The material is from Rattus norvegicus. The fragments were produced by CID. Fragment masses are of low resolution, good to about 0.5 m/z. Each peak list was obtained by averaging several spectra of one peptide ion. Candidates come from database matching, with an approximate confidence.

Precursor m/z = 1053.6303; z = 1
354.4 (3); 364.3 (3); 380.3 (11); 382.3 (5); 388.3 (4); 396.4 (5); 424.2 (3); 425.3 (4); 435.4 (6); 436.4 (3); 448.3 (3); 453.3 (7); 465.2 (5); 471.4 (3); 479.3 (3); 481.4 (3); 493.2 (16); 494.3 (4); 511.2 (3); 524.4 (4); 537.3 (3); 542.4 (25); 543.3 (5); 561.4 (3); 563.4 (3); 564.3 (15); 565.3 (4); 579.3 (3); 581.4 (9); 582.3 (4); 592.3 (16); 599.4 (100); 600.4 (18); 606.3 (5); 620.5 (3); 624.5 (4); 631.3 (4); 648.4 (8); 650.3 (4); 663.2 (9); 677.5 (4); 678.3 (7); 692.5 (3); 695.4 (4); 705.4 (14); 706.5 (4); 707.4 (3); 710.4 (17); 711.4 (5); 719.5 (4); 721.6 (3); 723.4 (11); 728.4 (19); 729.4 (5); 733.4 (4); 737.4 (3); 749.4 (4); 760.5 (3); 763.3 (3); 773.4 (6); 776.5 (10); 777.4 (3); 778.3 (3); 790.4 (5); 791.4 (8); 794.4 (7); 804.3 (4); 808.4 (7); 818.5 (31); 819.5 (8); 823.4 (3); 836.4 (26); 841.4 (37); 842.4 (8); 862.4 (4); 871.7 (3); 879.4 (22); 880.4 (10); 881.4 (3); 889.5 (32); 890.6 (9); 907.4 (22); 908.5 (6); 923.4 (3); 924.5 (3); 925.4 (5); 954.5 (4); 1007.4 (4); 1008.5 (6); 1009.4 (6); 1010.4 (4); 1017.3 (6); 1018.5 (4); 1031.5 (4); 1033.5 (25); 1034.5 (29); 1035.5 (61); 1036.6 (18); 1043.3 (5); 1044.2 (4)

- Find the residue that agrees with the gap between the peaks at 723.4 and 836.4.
  They sit 113.0 apart, and that matches leucine or isoleucine (L/I) (residue mass 113.1).

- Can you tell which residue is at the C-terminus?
  K, lysine.

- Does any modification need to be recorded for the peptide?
  No, none to report.

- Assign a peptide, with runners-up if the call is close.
  VLLEGPGGLAK, 99%

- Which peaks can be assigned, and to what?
  542.4 y6; 543.3 y6 13C; 581.4 a6; 599.4 y7; 600.4 y7 13C; 648.4 b7-H2O; 705.4 b8-H2O; 706.5 b8-H2O 13C; 710.4 y8-H2O; 711.4 y8-H2O 13C; 723.4 b8; 728.4 y8; 729.4 y8 13C; 818.5 b9-H2O; 819.5 b9-H2O 13C; 836.4 b9; 841.4 y9; 842.4 y9 13C; 879.4 a10; 889.5 b10-H2O; 890.6 b10-H2O 13C; 907.4 b10; 908.5 b10 13C; 1035.5 parent-H2O

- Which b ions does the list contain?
  b8, b9 and b10.